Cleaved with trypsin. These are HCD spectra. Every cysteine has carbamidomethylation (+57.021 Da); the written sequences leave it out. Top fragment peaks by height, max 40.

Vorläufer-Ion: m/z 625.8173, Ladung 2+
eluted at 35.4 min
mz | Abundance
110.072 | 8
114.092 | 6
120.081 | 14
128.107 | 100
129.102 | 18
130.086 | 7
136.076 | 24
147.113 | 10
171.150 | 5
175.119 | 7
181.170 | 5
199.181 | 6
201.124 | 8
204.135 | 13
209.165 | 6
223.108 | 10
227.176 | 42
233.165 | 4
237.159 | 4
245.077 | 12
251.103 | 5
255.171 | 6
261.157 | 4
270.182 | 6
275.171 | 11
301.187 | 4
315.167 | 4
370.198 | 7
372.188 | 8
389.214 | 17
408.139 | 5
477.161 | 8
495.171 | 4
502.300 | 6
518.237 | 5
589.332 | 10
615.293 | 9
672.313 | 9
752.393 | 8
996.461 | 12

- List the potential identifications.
  [Acetyl]-LVDEYSLNAGK
Certainty: near certain, 99%

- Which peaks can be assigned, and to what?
  128.11 a1, 129.10 y1-H2O, 130.09 y1-NH3, 136.08 Imm-Y, 147.11 y1, 201.12 int SL, 204.14 y2, 223.11 int YS-CO, 227.18 a2, 237.16 b2-H2O, 245.08 int DE, 251.10 int YS, 255.17 b2, 275.17 y3, 315.17 int SLN, 370.20 b3, 372.19 y4-NH3, 389.21 y4, 408.14 int DEY, 495.17 int DEYS, 502.30 y5, 589.33 y6, 752.39 y7, 996.46 y9